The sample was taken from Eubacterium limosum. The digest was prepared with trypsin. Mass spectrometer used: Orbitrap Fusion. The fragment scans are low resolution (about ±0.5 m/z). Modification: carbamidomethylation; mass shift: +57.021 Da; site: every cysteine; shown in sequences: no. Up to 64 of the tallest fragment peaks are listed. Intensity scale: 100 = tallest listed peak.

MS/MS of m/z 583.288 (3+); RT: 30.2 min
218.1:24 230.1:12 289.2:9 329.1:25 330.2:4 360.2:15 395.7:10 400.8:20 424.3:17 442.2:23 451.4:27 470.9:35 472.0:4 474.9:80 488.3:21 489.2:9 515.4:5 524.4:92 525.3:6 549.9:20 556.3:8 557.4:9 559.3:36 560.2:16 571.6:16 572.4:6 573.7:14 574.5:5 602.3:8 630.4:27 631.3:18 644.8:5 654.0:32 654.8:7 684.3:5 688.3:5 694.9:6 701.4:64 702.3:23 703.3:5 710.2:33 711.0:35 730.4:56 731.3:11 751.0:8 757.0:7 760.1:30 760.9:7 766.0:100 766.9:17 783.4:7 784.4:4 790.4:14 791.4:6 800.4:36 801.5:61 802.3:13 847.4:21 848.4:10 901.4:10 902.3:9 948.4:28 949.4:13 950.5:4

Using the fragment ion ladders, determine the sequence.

Neutral precursor mass: 1746.842 Da, from m/z 583.288 at charge 3+.

y series, read from the C-terminus, starting from water plus a proton (19.018):
y2 218.1: +199.1 = possibly A + K/Q (order not shown)
y3 289.2: +71.1 = A
y4 360.2: +71.0 = A
y5 488.3: +128.1 = K/Q
y6 559.3: +71.0 = A
y7 630.4: +71.1 = A
y8 790.4: +160.0 = C(+57.02)
y9 847.4: +57.0 = G
y10 948.4: +101.0 = T
Last y ion to whole peptide (MH+): 799.4 = a stretch of undetermined residues

b series, reading in from the N-terminus, initial value a proton (1.007):
b2 230.1: +229.1 = possibly D + N, or K/Q + T (order not shown)
b3 329.1: +99.0 = V
b4 442.2: +113.1 = L/I
b5 602.3: +160.1 = C(+57.02)
b6 701.4: +99.1 = V
b7 800.4: +99.0 = V
b8 901.4: +101.0 = T

Partial sequence: <gap 229.1>VLCVVTGCAA(K/Q)AA<gap 199.1>. L = Leu or Ile.

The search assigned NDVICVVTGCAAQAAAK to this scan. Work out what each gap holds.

ND accounts for the 229.1 gap (calc. 229.070).
AK accounts for the 199.1 gap (calc. 199.132).
The peptide's calculated mass is 1746.839 Da.

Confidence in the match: 99%
Annotation: 218.1 -> y2 +AK | 289.2 -> y3 +A | 360.2 -> y4 +A | 488.3 -> y5 +Q | 559.3 -> y6 +A | 630.4 -> y7 +A | 790.4 -> y8 +C | 395.7 -> y8 2+ | 847.4 -> y9 +G | 948.4 -> y10 +T | 474.9 -> y10 2+ | 524.4 -> y11 2+ +V | 573.7 -> y12 2+ +V | 654.0 -> y13 2+ +C | 710.2 -> y14 2+ +I | 760.1 -> y15 2+ +V | 230.1 -> b2 +ND | 329.1 -> b3 +V | 442.2 -> b4 +I | 602.3 -> b5 +C | 701.4 -> b6 +V | 800.4 -> b7 +V | 901.4 -> b8 +T | 451.4 -> b8 2+ | 694.9 -> b13 2+ | 730.4 -> b14 2+ +A | 766.0 -> b15 2+ +A | 801.5 -> b16 2+ +A | 515.4 -> y11-H2O 2+ | 644.8 -> y13-H2O 2+ | 751.0 -> y15-H2O 2+ | 684.3 -> b6-NH3 | 783.4 -> b7-NH3 | 470.9 -> b9-H2O 2+ | 757.0 -> b15-H2O 2+ | 424.3 -> y9 2+ or b4-H2O | 560.2 -> y6 isotope | 702.3 -> b6 isotope | 791.4 -> y8 isotope | 848.4 -> y9 isotope | 949.4 -> y10 isotope